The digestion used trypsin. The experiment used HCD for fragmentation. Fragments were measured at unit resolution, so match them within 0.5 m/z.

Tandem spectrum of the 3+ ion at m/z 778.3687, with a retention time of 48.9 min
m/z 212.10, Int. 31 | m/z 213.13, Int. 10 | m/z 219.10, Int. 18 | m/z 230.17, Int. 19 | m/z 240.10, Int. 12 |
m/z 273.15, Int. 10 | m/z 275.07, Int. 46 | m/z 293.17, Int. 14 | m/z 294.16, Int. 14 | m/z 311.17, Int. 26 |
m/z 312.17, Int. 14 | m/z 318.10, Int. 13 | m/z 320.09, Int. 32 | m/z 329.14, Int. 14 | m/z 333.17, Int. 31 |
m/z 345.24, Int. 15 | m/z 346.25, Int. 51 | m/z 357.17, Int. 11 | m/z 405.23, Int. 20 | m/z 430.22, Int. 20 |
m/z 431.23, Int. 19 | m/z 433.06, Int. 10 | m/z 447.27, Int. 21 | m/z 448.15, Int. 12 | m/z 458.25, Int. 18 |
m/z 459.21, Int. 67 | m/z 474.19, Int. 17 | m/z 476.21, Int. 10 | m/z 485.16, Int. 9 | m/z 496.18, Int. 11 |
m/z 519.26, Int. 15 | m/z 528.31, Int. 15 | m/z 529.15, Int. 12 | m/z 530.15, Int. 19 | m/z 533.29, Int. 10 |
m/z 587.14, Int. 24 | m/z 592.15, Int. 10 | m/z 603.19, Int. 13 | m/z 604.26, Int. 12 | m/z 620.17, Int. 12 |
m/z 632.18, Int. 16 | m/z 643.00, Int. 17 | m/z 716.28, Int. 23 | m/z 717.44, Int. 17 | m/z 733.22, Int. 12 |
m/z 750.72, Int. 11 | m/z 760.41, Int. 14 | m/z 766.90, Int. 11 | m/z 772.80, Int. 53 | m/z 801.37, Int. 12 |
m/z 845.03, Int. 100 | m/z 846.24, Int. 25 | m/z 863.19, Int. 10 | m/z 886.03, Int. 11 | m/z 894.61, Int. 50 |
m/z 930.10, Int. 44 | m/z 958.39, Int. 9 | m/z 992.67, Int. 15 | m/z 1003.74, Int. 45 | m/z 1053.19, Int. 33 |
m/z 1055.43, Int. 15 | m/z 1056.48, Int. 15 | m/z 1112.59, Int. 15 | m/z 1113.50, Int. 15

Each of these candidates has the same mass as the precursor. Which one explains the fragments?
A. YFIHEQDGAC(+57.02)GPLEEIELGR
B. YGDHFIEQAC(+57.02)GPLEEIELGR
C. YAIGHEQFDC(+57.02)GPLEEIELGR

Answer: B
Matched b and y ion counts: 13 for A, 16 for B and 12 for C.

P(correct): 0.99
Peak assignments:
345.24 y3
474.19 y4
528.31 y9 2+
587.14 y5
620.17 b5
716.28 y6
733.22 b6
845.03 y7
930.10 b16 2+
958.39 y8
1055.43 y9
1112.59 y10